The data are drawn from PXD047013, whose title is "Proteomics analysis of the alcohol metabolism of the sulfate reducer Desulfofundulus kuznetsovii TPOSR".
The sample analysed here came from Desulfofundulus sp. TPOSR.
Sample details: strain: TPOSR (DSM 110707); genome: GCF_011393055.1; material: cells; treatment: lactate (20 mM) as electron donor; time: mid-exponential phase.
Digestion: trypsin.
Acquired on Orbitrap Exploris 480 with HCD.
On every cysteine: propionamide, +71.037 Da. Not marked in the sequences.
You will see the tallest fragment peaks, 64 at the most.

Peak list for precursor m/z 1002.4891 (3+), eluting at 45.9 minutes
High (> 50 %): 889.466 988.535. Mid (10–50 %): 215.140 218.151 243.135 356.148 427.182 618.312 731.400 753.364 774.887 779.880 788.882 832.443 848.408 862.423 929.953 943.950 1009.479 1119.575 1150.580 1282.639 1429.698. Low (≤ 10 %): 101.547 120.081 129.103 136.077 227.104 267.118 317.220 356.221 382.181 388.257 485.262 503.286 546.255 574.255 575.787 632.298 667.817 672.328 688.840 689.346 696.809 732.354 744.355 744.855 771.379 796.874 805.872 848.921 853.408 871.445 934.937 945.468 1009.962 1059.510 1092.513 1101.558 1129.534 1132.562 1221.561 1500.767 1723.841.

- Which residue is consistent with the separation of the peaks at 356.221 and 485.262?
  That is a gap of 129.041, so it matches glutamate (E) (residue mass 129.043).

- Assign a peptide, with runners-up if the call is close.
  1) EILEGKHDDLPEEAFYMVGTIDDAVAK, probability 99%

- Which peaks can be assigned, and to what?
  y9 = 889.466; y10 = 988.535; y11 = 1119.575; b14^2+ = 788.882; y12 = 1282.639; b15^2+ = 862.423; a2 = 215.140; b10 = 1150.580; b13^2+ = 753.364; internal PEE = 356.148; y8 = 832.443; internal PEEA = 427.182; b2 = 243.135; b17^2+ = 1009.479; b14-H2O^2+ = 779.880; b16^2+ = 943.950; y7 = 731.400; y13 = 1429.698; y6 = 618.312; y2 = 218.151; b10-H2O = 1132.562; internal PE = 227.104; b15-H2O^2+ = 853.408; y4 = 388.257; Y immonium = 136.077; y5 = 503.286; b13-NH3^2+ = 744.855; F immonium = 120.081; b16-H2O^2+ = 934.937; y1-H2O = 129.103; internal PEEAF = 574.255; y3 = 317.220; b12^2+ 13C = 689.346; b3 = 356.221; y11-H2O = 1101.558; b13-H2O^2+ = 744.355; b20-NH3^2+ = 1129.534; b15 = 1723.841; b4 = 485.262; b10^2+ = 575.787; b12^2+ = 688.840; internal AFY = 382.181